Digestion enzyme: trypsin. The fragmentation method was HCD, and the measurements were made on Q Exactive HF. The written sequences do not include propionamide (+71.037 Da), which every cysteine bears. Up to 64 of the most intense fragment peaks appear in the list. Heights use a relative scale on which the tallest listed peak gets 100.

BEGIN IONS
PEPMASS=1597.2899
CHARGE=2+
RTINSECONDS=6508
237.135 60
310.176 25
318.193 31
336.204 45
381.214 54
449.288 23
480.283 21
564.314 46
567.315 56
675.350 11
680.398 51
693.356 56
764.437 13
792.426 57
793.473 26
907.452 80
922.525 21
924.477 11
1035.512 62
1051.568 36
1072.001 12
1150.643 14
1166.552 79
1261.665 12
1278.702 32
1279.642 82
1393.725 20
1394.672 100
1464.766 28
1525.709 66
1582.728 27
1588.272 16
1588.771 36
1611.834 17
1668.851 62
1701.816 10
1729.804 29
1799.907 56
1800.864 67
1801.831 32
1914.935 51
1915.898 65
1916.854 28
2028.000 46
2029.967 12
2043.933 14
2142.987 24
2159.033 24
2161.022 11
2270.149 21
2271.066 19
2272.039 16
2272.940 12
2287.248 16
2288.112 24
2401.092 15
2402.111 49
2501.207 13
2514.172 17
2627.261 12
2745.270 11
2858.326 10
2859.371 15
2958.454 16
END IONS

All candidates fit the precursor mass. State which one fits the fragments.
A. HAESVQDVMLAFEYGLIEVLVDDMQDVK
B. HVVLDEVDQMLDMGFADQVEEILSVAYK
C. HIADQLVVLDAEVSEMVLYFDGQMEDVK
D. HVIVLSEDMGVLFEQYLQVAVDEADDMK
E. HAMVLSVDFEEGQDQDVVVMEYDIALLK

Best fit: B

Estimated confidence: 99%
Explained peaks: y2 +YK = 310.18, y3 +A = 381.21, y4 +V = 480.28, y5 +S = 567.32, y6 +L = 680.40, y7 +I = 793.47, y8 +E = 922.53, y9 +E = 1051.57, y10 +V = 1150.64, y11 +Q = 1278.70, y12 +D = 1393.73, y13 +A = 1464.77, y14 +F = 1611.83, y15 +G = 1668.85, y16 +M = 1799.91, y17 +D = 1914.94, y18 +L = 2028.00, y19 +M = 2159.03, y21 +DQ = 2402.11, y22 +V = 2501.21, y24 +DE = 2745.27, y25 +L = 2858.33, b2 +HV = 237.14, b3 +V = 336.20, b4 +L = 449.29, b5 +D = 564.31, b6 +E = 693.36, b7 +V = 792.43, b8 +D = 907.45, b9 +Q = 1035.51, b10 +M = 1166.55, b11 +L = 1279.64, b12 +D = 1394.67, b13 +M = 1525.71, b14 +G = 1582.73, b15 +F = 1729.80, b18 +ADQ = 2043.93, b19 +V = 2142.99, b19 2+ = 1072.00, b20 +E = 2272.04, b21 +E = 2401.09, b22 +I = 2514.17, b23 +L = 2627.26, y11-NH3 = 1261.67, b3-H2O = 318.19, b6-H2O = 675.35, a7 = 764.44, precursor-H2O 2+ = 1588.27, precursor-NH3 2+ = 1588.77